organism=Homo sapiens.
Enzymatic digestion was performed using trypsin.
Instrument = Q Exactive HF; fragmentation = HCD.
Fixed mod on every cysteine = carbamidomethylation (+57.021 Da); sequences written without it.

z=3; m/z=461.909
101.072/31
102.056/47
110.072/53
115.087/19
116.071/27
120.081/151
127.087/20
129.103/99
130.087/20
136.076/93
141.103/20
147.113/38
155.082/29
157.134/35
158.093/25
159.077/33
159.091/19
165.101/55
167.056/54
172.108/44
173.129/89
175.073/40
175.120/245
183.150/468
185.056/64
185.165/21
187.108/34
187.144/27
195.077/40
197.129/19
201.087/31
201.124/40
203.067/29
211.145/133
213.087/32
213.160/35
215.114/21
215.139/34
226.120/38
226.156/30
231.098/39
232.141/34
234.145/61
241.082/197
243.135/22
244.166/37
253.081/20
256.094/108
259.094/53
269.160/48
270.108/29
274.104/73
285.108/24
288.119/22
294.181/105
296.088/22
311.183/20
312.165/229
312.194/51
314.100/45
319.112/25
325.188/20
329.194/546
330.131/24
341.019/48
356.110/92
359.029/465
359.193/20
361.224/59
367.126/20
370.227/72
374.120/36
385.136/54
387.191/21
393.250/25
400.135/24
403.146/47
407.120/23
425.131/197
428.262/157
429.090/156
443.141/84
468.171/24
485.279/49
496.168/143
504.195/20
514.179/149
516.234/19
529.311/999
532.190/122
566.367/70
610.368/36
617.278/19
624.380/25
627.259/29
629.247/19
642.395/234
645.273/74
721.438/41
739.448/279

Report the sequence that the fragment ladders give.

Neutral mass 1382.705 Da (precursor m/z 461.909, 3+).

y series, C-terminal residue first, counted from water plus a proton (19.018):
y1 175.120: +156.102 = R
y2 232.141: +57.021 = G
y3 329.194: +97.053 = P
y4 428.262: +99.068 = V
y5 529.311: +101.049 = T
y6 642.395: +113.084 = L/I
y7 739.448: +97.053 = P
Between the last y ion and the whole peptide (MH+): 644.26 = a gap of unknown composition

b series read N-terminus first; origin at a proton (1.007):
b2 259.094: +258.087 = maybe E + E
b3 374.120: +115.026 = D
b5 532.190: +158.070 = a mass that would fit A + S, or G + T
b6 645.273: +113.083 = L/I

These steps get as far as (258.087 Da)D(158.070 Da)LPLTVPGR, leaving the gaps open. Any L could be I.

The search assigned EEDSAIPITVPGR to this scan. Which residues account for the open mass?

The gap of 258.087 is EE, calculated 258.085.
The gap of 158.070 is SA, calculated 158.069.
Total: 1382.704 Da calculated, 1382.705 Da from the precursor.

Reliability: almost certain
Peak assignments:
175.120 y1
232.141 y2
329.194 y3
165.101 y3(2+)
428.262 y4
529.311 y5
642.395 y6
739.448 y7
370.227 y7(2+)
259.094 b2
374.120 b3
532.190 b5
645.273 b6
158.093 y1-NH3
215.114 y2-NH3
311.183 y3-H2O
312.165 y3-NH3
624.380 y6-H2O
721.438 y7-H2O
361.224 y7-H2O(2+)
241.082 b2-H2O
356.110 b3-H2O
443.141 b4-H2O
514.179 b5-H2O
627.259 b6-H2O
102.056 a1
231.098 a2
504.195 a5
617.278 a6
127.087 PG-CO internal
155.082 PG internal
159.077 SA internal
173.129 TV-CO internal
175.073 DS-CO internal
183.150 IP-CO internal
185.056 DS-H2O internal
187.144 IT-CO internal
197.129 VP internal
201.124 TV internal
203.067 DS internal
211.145 IP internal
215.139 IT internal
256.094 DSA-H2O internal
274.104 DSA internal
294.181 PIT-H2O internal
312.194 PIT internal
387.191 DSAI internal
403.146 EDSA internal